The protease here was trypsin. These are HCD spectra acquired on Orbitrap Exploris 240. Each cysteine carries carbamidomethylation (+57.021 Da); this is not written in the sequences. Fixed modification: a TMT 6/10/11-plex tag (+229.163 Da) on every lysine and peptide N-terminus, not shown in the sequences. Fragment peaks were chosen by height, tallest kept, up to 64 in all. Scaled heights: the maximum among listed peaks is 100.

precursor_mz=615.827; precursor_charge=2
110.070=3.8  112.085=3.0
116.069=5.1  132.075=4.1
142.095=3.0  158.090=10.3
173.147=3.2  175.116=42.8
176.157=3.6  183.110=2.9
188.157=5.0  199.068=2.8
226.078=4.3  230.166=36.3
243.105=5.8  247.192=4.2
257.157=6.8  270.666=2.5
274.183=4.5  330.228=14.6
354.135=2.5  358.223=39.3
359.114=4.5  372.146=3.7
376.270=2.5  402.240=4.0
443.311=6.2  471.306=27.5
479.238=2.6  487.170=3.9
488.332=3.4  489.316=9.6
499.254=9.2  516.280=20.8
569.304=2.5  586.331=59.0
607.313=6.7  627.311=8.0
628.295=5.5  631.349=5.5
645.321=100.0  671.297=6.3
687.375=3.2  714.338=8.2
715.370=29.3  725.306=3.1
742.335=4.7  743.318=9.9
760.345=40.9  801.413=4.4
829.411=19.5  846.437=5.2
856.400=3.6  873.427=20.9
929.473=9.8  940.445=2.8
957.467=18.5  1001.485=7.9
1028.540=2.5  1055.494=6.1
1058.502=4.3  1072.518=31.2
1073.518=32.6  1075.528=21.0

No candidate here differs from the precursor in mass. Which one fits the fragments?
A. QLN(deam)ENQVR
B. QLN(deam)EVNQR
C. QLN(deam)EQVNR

Candidate A: QLN(deam)ENQVR.

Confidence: 0.99
Marked peaks:
112.085	imm. R-NH3
158.090	y1-NH3
175.116	y1
230.166	intact tag
243.105	internal-NQ
257.157	y2-NH3
274.183	y2
330.228	a1
354.135	internal-ENQ-H2O
358.223	b1
359.114	internal-N(deam)EN
372.146	internal-ENQ
402.240	y3
443.311	a2
471.306	b2
487.170	internal-N(deam)ENQ
499.254	y4-NH3
516.280	y4
569.304	b3-NH3
586.331	b3
607.313	precursor-NH3²⁺
627.311	y5-H2O
628.295	y5-NH3
645.321	y5
687.375	a4
715.370	b4
742.335	y6-H2O
743.318	y6-NH3
760.345	y6
801.413	a5
829.411	b5
856.400	y7-NH3
873.427	y7
929.473	a6
940.445	b6-NH3
957.467	b6